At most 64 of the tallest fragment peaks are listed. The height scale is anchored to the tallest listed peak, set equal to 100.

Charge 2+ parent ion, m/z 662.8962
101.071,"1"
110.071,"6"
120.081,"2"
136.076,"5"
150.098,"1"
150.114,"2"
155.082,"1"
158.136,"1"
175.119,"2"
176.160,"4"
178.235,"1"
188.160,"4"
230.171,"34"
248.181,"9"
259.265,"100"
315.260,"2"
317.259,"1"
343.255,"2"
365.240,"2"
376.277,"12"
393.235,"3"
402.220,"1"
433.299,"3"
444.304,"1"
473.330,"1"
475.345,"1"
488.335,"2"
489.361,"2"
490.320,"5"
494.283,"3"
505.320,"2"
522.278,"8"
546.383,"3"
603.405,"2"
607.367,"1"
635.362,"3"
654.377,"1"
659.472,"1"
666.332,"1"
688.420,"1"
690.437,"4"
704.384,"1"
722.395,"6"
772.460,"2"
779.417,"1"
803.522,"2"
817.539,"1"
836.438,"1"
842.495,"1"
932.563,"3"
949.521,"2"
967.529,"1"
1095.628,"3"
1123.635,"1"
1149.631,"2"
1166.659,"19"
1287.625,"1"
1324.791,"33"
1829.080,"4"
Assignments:
376.277	y(1) +K[TMT6plex]
433.299	y(2) +G
490.320	y(3) +G
603.405	y(4) +I
690.437	y(5) +S
803.522	y(6) +I
932.563	y(7) +E
393.235	b(1) +[TMT6plex]-Y
522.278	b(2) +E
635.362	b(3) +I
722.395	b(4) +S
949.521	b(7) +IGG
704.384	b(4)-H2O
365.240	a(1)
494.283	a(2)
607.367	a(3)
1324.791	parent
136.076	imm. Y
230.171	cleaved tag
Sequence: [TMT6plex]-YEISIGGK[TMT6plex], probability 99%
Mods: a TMT 6/10/11-plex tag on the N-terminus and a TMT 6/10/11-plex tag on K8; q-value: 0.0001; Protein match: Uncharacterized protein YxjI (yxjI, P94352); Position in protein: 65-72; Precursor neutral mass: 1323.778 Da

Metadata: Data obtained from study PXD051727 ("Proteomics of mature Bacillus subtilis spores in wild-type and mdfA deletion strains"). The analysed material came from Bacillus subtilis PY79. The sample: strain: PY79; material: mature spores; extract: high pH reversed-phase peptide fraction; fraction: 4. For digestion, trypsin was used. Acquisition was done on Orbitrap Fusion.